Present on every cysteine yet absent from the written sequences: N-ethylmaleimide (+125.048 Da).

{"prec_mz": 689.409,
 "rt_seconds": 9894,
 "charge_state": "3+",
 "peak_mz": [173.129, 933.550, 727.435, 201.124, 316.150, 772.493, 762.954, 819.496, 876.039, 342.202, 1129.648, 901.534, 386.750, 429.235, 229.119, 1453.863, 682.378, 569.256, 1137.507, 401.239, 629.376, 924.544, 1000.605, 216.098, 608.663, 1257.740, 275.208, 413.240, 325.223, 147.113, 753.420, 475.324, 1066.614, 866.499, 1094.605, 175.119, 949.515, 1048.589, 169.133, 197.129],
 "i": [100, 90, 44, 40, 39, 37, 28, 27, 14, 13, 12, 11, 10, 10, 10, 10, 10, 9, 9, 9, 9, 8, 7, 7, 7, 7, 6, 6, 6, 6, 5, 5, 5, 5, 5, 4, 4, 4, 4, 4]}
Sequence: TVDILAPVKEVEPSLSIKK (99%)
Chemical formula: C94H164N22O29; Share of listed intensity explained: 91%; Cleavages seen: 13 of 18; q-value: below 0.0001
Peak annotations: y1 at 147.113, y2 at 275.208, y4 at 475.324, y7 at 772.493, y7++ at 386.750, y8 at 901.534, y9 at 1000.605, y10 at 1129.648, y11 at 1257.740, y11++ at 629.376, y13 at 1453.863, y13++ at 727.435, y14++ at 762.954, y15++ at 819.496, y16++ at 876.039, y17++ at 933.550, b2 at 201.124, b3 at 316.150, b4 at 429.235, b10 at 1066.614, y17-H2O++ at 924.544, a2 at 173.129, a4 at 401.239, internal-PV-CO at 169.133, internal-PV at 197.129, internal-DI at 229.119, internal-PVK at 325.223, internal-DIL at 342.202, internal-DILA at 413.240, internal-PVKEVE at 682.378

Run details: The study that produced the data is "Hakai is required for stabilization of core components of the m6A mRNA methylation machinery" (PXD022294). Taxon: Drosophila melanogaster. Recorded for this sample: strain: S2R+; material: cells; genotype: control knockdown (lacZ dsRNA). For digestion, trypsin was used. These are HCD spectra acquired on Q Exactive Plus.